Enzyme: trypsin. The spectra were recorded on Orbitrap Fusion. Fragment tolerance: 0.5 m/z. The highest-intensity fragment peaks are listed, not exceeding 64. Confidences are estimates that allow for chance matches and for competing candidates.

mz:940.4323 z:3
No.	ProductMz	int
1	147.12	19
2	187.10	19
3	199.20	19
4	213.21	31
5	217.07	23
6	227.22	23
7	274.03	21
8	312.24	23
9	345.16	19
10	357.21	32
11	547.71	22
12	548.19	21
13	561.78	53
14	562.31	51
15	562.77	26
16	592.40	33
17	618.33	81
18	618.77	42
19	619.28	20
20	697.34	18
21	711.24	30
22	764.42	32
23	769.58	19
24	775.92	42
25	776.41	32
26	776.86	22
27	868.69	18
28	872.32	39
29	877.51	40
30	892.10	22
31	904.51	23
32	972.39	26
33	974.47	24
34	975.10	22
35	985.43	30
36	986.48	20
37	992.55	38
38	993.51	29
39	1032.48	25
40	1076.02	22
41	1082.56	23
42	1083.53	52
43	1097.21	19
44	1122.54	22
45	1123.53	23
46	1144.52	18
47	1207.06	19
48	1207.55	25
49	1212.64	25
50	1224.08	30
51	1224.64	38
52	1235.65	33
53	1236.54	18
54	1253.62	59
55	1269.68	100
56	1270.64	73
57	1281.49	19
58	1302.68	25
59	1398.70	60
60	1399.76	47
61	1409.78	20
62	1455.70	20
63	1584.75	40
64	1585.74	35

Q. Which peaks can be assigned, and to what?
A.
  147.12 y1
  592.40 y5
  764.42 y7
  877.51 y8
  992.55 y9
  1212.64 y11
  1269.68 y12
  1398.70 y13
  1584.75 y14
  1032.48 y18 2+
  1144.52 y20 2+
  1224.08 y21 2+
  868.69 y23 3+
  217.07 b2
  274.03 b3
  187.10 b4 2+
  872.32 b8
  985.43 b9
  1122.54 b10
  561.78 b10 2+
  1235.65 b11
  618.33 b11 2+
  711.24 b12 2+
  775.92 b13 2+
  972.39 b17 2+
  1207.06 b22 2+
  892.10 b24 3+
  199.20 b2-H2O
  974.47 y17 2+ or y9-H2O
  986.48 b9 iso1
  993.51 y9 iso1
  1236.54 b11 iso1
  1270.64 y12 iso1
  1399.76 y13 iso1
  1585.74 y14 iso1

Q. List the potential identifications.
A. SEGVC[Carbamidomethyl]HSDLHLWEGGYDLGDGQFLK (confident)

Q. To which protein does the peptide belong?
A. Alcohol dehydrogenase GroES domain protein (Nmar_0523, A9A206), residues 34 to 58.

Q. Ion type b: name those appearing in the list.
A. b2, b3, b4, b8, b9, b10, b11, b12, b13, b17, b22 and b24.

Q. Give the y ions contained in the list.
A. y1, y5, y7, y8, y9, y11, y12, y13, y14, y18, y20, y21 and y23.

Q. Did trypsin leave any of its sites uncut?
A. No site was missed.